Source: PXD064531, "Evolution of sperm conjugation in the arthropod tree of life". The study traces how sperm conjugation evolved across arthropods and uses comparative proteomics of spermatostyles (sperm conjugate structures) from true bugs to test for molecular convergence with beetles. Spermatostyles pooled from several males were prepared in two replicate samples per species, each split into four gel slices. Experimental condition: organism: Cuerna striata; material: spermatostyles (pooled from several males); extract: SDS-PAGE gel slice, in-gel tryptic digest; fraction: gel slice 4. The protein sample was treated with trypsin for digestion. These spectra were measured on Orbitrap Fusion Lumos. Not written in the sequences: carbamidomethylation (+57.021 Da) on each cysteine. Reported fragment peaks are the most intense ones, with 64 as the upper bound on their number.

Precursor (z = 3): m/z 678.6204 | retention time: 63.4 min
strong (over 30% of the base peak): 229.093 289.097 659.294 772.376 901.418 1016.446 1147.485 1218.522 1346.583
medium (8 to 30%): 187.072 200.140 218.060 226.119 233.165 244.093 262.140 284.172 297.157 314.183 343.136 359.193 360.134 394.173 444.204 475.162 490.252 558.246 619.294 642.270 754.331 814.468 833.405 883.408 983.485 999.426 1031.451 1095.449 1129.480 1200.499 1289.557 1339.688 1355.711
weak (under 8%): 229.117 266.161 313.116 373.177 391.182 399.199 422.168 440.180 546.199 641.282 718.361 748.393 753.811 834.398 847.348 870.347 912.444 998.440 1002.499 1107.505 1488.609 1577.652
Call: GGNLDACGAAMDELTNCHK
Probability correct: 99%
Other candidates: nothing close
Mass error: -0.4 ppm; Bond coverage: 14 of 18; Protein match: CHCH domain-containing protein (g.13105, A0A1B6GJE6); Position in protein: 116-134; Stretches of unproven order: G1-N3, L4-D5, H18-K19
Explained peaks: 187.07 is internal DA; 218.06 is internal CG; 229.09 is b3; 229.12 is internal LD; 266.16 is y2-H2O; 284.17 is y2; 289.10 is internal ACG; 360.13 is internal ACGA; 440.18 is b5-NH3; 444.20 is y3; 558.25 is y4; 641.28 is y5-H2O; 642.27 is y5-NH3; 659.29 is y5; 753.81 is y13^2+; 772.38 is y6; 870.35 is b10-NH3; 883.41 is y7-H2O; 901.42 is y7; 998.44 is y8-H2O; 999.43 is y8-NH3; 1016.45 is y8; 1129.48 is y9-H2O; 1147.49 is y9; 1218.52 is y10; 1289.56 is y11; 1346.58 is y12; 1488.61 is y13-H2O; 1577.65 is y14